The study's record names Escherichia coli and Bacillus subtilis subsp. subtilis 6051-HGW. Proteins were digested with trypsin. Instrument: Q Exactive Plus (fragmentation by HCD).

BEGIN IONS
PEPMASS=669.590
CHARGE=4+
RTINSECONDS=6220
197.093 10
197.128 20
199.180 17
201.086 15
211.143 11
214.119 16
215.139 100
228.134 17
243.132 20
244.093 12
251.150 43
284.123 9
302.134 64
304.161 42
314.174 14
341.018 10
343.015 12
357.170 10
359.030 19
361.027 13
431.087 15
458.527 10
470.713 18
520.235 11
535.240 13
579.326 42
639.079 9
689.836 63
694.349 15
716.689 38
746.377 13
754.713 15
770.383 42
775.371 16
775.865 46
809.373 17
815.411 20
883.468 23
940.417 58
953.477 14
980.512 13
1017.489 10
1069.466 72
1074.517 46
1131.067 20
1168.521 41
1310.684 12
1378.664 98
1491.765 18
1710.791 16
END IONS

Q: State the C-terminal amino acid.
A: R, arginine.

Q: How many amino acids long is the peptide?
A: 22 residues.

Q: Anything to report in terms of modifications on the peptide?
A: The answer is no.

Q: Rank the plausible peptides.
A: TAEIINEYLHLPIVEMDDFKER
Probability correct: 0.99

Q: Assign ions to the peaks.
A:
201.086	internal AE
211.143	internal LP
215.139	internal EI-CO
228.134	internal IN
243.132	internal EI
244.093	internal NE
251.150	internal LH
284.123	b_3-H2O
302.134	b_3
304.161	y_2
470.713	y_7^2+
520.235	internal INEY
535.240	y_8^2+
579.326	y_4
689.836	y_11^2+
694.349	y_5
716.689	y_17^3+
746.377	y_12^2+
809.373	y_6
940.417	y_7
1017.489	y_16^2+
1069.466	y_8
1074.517	y_17^2+
1131.067	y_18^2+
1168.521	y_9
1378.664	y_11
1491.765	y_12

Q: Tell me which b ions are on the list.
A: b3.